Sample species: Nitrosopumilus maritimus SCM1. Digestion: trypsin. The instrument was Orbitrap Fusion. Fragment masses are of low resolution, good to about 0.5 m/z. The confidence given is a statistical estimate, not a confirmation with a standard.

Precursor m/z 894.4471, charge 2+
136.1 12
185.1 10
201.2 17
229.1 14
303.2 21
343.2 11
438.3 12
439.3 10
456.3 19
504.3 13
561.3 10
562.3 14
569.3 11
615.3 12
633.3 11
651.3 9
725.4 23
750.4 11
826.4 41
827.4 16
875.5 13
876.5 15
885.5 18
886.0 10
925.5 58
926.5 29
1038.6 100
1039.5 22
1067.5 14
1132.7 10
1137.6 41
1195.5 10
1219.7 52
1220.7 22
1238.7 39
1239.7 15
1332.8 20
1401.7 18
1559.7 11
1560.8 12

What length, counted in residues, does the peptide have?
16 residues.

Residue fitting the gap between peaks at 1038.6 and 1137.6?
The step is 99.0; valine (V) has residue mass 99.1 and matches it.

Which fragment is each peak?
y5+: 562.3
y6+: 725.4
y7+: 826.4
y8+: 925.5
y9+: 1038.6
y10+: 1137.6
y10++: 569.3
y11+: 1238.7
y12+: 1401.7
y14+: 1559.7
b2+: 229.1
b6+: 651.3
b7+: 750.4
b6-H2O+: 633.3
a2+: 201.2
parent-H2O++: 885.5
Imm-Y: 136.1
y7+ iso1: 827.4
y8+ iso1: 926.5
y9+ iso1: 1039.5
y11+ iso1: 1239.7
y14+ iso1: 1560.8

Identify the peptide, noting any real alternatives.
{"VEGTYTVIVTYGSENR": "secure, 99%"}